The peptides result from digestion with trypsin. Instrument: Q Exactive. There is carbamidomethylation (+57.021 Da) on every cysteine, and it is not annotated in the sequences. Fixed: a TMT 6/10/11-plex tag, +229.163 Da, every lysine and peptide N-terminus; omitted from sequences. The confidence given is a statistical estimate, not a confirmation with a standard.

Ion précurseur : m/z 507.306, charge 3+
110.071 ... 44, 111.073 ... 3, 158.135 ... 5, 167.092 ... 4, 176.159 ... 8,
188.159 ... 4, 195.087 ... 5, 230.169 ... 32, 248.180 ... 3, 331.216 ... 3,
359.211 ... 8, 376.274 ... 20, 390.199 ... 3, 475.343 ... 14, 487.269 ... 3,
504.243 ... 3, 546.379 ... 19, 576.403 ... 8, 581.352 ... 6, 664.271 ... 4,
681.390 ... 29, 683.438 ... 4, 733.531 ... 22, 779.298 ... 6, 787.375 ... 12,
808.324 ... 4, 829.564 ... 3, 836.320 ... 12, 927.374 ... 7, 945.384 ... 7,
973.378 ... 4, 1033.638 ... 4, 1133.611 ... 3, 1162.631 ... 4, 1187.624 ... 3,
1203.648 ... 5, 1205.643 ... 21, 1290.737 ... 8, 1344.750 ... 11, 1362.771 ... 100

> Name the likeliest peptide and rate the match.
EQANDKK
Est. probability: 95%

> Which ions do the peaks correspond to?
- y1, 376.274
- y2, 733.531
- y5, 1033.638
- y6 2+, 581.352
- b1, 359.211
- b2, 487.269
- b5, 787.375
- a1, 331.216
- whole tag, 230.169

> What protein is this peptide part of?
Peptidase S49 domain-containing protein (NEMVEDRAFT_v1g218112, A7SVI5), residues 246 to 252 (not unique: other genes encoding it, 1).